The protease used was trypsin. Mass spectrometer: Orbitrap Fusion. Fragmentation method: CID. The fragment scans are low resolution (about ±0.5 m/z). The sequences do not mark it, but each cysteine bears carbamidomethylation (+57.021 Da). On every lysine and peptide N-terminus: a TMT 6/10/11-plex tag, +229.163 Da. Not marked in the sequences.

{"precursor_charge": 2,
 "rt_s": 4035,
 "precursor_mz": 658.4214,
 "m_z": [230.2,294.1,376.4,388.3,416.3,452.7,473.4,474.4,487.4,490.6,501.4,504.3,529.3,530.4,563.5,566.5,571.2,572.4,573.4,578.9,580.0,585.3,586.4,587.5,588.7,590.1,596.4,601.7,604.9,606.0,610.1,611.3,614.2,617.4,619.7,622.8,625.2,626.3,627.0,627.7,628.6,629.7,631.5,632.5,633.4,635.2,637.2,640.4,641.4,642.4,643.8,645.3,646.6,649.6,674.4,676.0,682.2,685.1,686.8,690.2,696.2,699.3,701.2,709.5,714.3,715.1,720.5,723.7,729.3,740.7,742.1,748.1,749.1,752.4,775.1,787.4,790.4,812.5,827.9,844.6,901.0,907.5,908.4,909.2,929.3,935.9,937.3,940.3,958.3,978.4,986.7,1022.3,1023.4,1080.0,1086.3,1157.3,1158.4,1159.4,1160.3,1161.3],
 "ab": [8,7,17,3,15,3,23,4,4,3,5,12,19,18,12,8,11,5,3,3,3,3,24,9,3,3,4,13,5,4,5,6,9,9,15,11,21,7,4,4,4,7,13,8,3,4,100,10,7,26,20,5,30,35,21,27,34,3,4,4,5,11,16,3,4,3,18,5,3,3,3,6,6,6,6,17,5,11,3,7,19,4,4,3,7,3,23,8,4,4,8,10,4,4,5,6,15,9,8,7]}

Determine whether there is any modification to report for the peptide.
No reportable modification.

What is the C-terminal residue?
Lysine, K.

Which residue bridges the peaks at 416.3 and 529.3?
The spacing of 113.0 matches leucine or isoleucine (L/I), whose residue mass is 113.1.

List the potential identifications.
GEIIGIQK (99%)

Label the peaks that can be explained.
376.4 [y1]; 388.3 [a2]; 416.3 [b2]; 487.4 [y2-NH3]; 501.4 [a3]; 504.3 [y2]; 529.3 [b3]; 617.4 [y3]; 642.4 [b4]; 649.6 [prec-H2O 2+]; 674.4 [y4]; 699.3 [b5]; 787.4 [y5]; 812.5 [b6]

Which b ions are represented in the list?
b2, b3, b4, b5 and b6.